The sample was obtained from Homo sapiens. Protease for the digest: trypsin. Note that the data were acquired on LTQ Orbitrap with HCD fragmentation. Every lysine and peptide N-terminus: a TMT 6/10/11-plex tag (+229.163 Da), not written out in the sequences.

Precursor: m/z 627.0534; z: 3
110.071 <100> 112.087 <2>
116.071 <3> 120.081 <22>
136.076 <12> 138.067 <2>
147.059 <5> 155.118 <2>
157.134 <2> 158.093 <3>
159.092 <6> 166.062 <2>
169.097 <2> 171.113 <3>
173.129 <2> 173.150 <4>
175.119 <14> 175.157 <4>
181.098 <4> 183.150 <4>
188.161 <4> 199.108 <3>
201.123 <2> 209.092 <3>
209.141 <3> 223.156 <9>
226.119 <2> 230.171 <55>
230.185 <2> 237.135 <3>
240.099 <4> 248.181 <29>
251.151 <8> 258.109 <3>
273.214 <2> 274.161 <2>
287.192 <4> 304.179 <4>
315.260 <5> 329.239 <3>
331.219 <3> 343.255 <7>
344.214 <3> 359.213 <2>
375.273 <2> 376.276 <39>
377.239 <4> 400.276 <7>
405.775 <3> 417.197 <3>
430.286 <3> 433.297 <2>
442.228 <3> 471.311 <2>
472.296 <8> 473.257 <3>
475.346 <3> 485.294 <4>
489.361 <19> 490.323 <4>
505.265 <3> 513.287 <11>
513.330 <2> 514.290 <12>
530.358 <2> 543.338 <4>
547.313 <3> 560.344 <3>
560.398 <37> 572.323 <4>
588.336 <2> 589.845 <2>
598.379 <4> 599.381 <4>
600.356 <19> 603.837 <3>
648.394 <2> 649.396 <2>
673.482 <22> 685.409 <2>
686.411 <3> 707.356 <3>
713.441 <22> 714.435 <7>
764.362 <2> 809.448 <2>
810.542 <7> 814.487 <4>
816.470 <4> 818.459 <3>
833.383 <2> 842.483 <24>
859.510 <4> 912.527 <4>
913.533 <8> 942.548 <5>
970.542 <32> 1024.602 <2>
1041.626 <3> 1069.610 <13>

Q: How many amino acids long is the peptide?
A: Its length is 13 residues.

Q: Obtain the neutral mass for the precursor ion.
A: Using (m/z − 1.00728) × 3, the mass is 1878.138 Da.

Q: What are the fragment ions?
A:
110.071: immonium H
230.171: tag ion
376.276: y_1
560.398: y_3
970.542: b_7
842.483: b_6
713.441: b_5
673.482: y_4
600.356: b_4
489.361: y_2
1069.610: b_8
223.156: HL-CO internal
251.151: HL internal
472.296: b_2
810.542: y_5
343.255: b_1
315.260: a_1
942.548: a_7
814.487: a_6
240.099: EQ-H2O internal
543.338: b_3
237.135: VH internal
171.113: GL internal
405.775: y_5^2+
603.837: b_9^2+
258.109: EQ internal
209.141: VH-CO internal

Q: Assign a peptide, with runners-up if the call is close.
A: LEAGLEQVHLALK
Posterior probability: 99%
Other contenders: nothing close

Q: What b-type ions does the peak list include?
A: b1, b2, b3, b4, b5, b6, b7, b8 and b9.

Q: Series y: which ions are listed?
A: y1, y2, y3, y4 and y5.